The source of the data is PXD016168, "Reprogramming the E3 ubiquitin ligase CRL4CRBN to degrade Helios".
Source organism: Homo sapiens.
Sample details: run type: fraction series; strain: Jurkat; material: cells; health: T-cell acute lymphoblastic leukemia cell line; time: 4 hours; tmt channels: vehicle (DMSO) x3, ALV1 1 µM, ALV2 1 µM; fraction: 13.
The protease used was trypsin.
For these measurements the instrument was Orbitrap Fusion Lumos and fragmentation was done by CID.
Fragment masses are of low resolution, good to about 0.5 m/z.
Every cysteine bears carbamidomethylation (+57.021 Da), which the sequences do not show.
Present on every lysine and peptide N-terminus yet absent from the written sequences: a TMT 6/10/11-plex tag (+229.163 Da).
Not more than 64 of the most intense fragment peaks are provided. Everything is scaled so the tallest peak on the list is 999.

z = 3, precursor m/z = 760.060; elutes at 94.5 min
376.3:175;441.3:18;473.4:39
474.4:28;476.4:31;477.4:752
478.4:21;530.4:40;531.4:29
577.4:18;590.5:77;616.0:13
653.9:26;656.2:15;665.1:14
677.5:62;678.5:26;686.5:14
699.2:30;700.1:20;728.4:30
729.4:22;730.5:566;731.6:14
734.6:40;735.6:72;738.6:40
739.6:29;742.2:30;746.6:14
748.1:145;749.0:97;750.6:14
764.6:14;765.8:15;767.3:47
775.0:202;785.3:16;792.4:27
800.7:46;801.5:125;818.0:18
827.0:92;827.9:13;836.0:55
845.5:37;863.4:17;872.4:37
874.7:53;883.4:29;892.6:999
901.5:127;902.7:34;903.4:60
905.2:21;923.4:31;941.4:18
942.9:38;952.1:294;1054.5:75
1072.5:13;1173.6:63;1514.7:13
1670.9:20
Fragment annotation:
376.3: y1
477.4: y2
478.4: y2 13C
590.5: y3
677.5: y4
678.5: y4 13C
730.5: b6
731.6: b6 13C
775.0: y12++
792.4: b14-H2O++
801.5: b14++
836.0: b15-H2O++
892.6: b16-H2O++
901.5: b16++ or y15-H2O++
952.1: b17++
1514.7: b13
First choice: DGGTGLPPEDCSVSSITK (high, 90%)
Matched intensity: 68%; Protein: CWF19-like protein 2 (CWF19L2, Q2TBE0); Organism: Homo sapiens; Order not fixed by the main ion series: D1-L6, P7-V13